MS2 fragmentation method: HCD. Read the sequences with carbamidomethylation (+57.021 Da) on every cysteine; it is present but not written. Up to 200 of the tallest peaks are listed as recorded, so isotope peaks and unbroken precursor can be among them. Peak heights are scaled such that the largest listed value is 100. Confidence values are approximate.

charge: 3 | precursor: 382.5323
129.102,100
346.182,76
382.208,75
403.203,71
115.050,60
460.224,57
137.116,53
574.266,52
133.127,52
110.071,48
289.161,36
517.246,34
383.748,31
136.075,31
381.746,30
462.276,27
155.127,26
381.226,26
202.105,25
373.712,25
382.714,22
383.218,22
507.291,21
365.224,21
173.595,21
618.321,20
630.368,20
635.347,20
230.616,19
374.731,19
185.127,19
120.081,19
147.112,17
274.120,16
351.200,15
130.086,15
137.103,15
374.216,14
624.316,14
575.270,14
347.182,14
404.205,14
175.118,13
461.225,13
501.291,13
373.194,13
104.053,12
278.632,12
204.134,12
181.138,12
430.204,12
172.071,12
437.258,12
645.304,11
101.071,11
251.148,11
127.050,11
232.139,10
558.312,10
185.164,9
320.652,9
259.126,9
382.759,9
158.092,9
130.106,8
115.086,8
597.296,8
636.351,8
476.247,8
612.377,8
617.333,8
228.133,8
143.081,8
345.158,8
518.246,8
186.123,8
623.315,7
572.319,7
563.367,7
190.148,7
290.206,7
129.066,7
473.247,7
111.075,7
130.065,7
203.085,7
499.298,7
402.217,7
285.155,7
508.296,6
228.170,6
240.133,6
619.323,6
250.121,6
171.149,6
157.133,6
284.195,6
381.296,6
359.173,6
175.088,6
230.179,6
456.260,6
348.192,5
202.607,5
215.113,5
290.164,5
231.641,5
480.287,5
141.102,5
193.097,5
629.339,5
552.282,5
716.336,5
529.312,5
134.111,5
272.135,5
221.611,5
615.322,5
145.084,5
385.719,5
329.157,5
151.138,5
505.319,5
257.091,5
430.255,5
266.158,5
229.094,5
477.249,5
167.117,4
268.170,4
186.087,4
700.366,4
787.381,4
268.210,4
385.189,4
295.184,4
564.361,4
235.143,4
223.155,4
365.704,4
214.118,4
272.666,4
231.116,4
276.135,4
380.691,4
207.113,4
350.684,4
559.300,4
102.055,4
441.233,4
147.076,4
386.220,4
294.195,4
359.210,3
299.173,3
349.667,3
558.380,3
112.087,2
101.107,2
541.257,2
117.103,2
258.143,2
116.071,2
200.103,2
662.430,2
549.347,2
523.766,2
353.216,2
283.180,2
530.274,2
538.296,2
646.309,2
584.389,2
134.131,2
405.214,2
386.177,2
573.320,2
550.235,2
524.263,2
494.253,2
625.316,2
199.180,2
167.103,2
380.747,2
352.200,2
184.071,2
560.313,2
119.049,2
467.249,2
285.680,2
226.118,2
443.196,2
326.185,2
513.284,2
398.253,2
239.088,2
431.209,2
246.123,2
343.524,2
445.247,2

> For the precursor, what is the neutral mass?
The m/z less the proton mass (1.00728), all multiplied by 3, is 1144.575 Da.

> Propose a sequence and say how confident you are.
{"VKMAAAGGGGGGGR": 0.98}

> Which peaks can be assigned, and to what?
175.118 (y1) | 232.139 (y2) | 289.161 (y3) | 145.084 (y3++) | 346.182 (y4) | 173.595 (y4++) | 403.203 (y5) | 202.105 (y5++) | 460.224 (y6) | 230.616 (y6++) | 517.246 (y7) | 259.126 (y7++) | 574.266 (y8) | 645.304 (y9) | 716.336 (y10) | 787.381 (y11) | 228.170 (b2) | 359.210 (b3) | 251.148 (b5++) | 572.319 (b6) | 629.339 (b7) | 158.092 (y1-NH3) | 215.113 (y2-NH3) | 272.135 (y3-NH3) | 329.157 (y4-NH3) | 386.177 (y5-NH3) | 443.196 (y6-NH3) | 207.113 (b4-NH3++) | 172.071 (int. GGG) | 186.087 (int. AGG) | 200.103 (int. AAG) | 214.118 (int. AAA) | 229.094 (int. GGGG) | 274.120 (int. MAA) | 345.158 (int. MAAA) | 402.217 (int. KMAA) | 101.107 (imm K) | 104.053 (imm M) | 112.087 (imm R-NH3) | 202.607 (y5++ isotope) | 231.116 (y6++ isotope) | 290.164 (y3 isotope) | 347.182 (y4 isotope) | 404.205 (y5 isotope) | 461.225 (y6 isotope) | 518.246 (y7 isotope) | 573.320 (b6 isotope) | 575.270 (y8 isotope) | 646.309 (y9 isotope)